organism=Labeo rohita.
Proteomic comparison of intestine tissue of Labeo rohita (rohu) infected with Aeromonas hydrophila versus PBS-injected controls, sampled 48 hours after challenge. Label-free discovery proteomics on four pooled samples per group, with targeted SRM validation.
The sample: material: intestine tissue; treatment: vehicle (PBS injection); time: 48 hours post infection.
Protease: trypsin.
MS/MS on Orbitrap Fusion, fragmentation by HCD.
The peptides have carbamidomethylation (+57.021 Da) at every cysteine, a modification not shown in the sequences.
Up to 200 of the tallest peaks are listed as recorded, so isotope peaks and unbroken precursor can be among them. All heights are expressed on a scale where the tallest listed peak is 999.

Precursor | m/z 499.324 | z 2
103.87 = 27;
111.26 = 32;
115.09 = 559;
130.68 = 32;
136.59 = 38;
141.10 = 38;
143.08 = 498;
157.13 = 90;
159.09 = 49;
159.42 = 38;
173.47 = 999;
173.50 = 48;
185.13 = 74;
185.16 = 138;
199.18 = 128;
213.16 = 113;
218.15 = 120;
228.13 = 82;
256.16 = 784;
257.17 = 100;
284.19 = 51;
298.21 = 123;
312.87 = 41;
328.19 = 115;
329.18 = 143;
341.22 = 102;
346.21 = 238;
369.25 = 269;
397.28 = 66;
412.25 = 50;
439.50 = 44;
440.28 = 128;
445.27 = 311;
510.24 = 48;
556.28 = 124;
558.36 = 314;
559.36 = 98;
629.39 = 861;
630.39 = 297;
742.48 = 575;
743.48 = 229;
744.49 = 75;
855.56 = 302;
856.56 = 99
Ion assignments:
y2+ 218.15
y3+ 346.21
y4+ 445.27
y5+ 558.36
y6+ 629.39
y7+ 742.48
y8+ 855.56
b1+ 143.08
b2+ 256.16
b3+ 369.25
b4+ 440.28
y3-H2O+ 328.19
y3-NH3+ 329.18
a1+ 115.09
int. LA-CO 157.13
int. LA 185.13
int. LV-CO 185.16
int. LV 213.16
int. VQ 228.13
int. ALV 284.19
int. LLA 298.21
int. LVQ 341.22
int. LALV 397.28
int. ALVQ 412.25
b2+ 13C 257.17
y5+ 13C 559.36
y6+ 13C 630.39
y7+ 13C 743.48
y7+ 13C2 744.49
y8+ 13C 856.56
ID: [Carbamyl]-VLLALVQAK
Chance of being right: 0.90
Runners-up: none found
Monoisotopic mass: 996.6332 Da; Intensity explained: 81%; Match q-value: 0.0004; Observed mass: 996.633 Da; Residues the ladder does not order: A8-K9